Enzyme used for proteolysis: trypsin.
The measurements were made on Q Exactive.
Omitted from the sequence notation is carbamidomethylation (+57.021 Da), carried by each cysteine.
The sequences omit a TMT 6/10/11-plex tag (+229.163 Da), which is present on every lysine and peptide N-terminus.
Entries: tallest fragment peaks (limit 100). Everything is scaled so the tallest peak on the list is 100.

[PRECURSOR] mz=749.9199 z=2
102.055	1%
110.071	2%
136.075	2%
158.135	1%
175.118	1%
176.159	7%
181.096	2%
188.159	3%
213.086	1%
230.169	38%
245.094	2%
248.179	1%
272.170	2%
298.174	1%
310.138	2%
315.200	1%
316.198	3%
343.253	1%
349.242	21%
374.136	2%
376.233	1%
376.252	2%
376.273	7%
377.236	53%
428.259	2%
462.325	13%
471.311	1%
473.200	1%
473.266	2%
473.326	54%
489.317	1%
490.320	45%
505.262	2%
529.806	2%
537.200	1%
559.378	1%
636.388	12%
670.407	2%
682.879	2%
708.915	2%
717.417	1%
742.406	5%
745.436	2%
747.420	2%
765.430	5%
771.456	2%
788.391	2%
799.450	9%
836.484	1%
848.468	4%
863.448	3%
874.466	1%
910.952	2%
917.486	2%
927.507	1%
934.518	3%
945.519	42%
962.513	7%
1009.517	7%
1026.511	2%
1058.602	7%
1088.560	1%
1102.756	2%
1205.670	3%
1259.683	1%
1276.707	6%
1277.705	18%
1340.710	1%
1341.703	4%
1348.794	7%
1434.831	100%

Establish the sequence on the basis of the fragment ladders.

Precursor m/z 749.9199 at 2+ works out to 1497.825 Da neutral mass.

y ladder, read from the C-terminal end, beginning with water plus a proton (19.018):
y1 376.273: +357.255 = K(+229.16)
y2 473.326: +97.053 = P
y3 636.388: +163.062 = Y
y4 765.430: +129.042 = E
y6 1009.517: +244.087 = a gap consistent with D + E, or M(+15.99) + P
MH+ minus the last y ion: 489.32 = a gap consistent with F + L/I, after taking off the terminal +229.16

Here is the b series, read from the N-terminus and starting from a proton (1.007):
b1 377.236: +376.229 = F with the terminal +229.16
b2 490.320: +113.084 = L/I
b(n) 863.448: +373.128 = residues left unassigned
b(n) 1026.511: +163.063 = Y
From the last b ion up to MH+ less water: 454.31 = a gap consistent with K(+229.16) + P

Partial sequence: FL(244.087 Da)EYPK. Any L could be I.

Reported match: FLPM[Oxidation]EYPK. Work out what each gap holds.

244.087 = PM[Oxidation] (calculated 244.088)
Whole peptide: calculated 1497.831 Da, measured 1497.825.

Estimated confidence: secure, 99%
Labelled peaks: 102.055 -> imm. E, 136.075 -> imm. Y, 230.169 -> cleaved tag, 245.094 -> int(PM[Oxidation]), 349.242 -> a1, 374.136 -> int(PM[Oxidation]E), 376.273 -> y1, 377.236 -> b1, 462.325 -> a2, 473.266 -> y6-CH4SO^2+, 473.326 -> y2, 490.320 -> b2, 505.262 -> y6^2+, 537.200 -> int(PM[Oxidation]EY), 559.378 -> a3, 636.388 -> y3, 670.407 -> b4-CH4SO, 747.420 -> y4-H2O, 765.430 -> y4, 799.450 -> b5-CH4SO, 848.468 -> y5-CH4SO, 863.448 -> b5, 945.519 -> y6-CH4SO, 962.513 -> b6-CH4SO, 1009.517 -> y6, 1026.511 -> b6, 1058.602 -> y7-CH4SO